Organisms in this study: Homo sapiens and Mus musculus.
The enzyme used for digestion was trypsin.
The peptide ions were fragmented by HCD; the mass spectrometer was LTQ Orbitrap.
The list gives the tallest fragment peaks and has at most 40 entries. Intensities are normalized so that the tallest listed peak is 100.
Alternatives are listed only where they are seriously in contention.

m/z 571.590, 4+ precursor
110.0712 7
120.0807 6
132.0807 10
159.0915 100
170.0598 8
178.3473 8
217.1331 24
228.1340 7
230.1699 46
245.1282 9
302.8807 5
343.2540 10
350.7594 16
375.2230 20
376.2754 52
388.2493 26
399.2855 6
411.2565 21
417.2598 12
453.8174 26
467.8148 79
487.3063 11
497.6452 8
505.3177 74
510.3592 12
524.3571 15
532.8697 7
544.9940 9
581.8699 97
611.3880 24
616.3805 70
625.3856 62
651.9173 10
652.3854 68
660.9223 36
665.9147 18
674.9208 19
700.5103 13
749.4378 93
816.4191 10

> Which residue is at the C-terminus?
Residue: lysine (K).

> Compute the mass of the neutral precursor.
By the relation M = (m/z − 1.00728) × 4, M is 2282.331 Da.

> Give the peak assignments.
159.0915 [immonium W] | 581.8699 [b6^2+] | 749.4378 [y4] | 467.8148 [b4^2+] | 505.3177 [y2] | 616.3805 [b7-H2O^2+] | 652.3854 [y3] | 625.3856 [b7^2+] | 376.2754 [y1] | 230.1699 [cleaved tag] | 388.2493 [b6^3+] | 217.1331 [internal PF-CO] | 375.2230 [y4^2+] | 674.9208 [b8^2+] | 665.9147 [b8-H2O^2+] | 350.7594 [b2^2+] | 524.3571 [b5^2+] | 700.5103 [b2] | 417.2598 [b7^3+] | 487.3063 [y2-H2O] | 343.2540 [b1] | 245.1282 [internal PF] | 110.0712 [immonium H] | 120.0807 [immonium F] | 399.2855 [b3^2+]

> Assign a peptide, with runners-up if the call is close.
(tmt)-IK(tmt)PHIDSVWPFEK(tmt)
Match confidence: 0.99

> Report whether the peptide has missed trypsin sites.
The peptide contains none.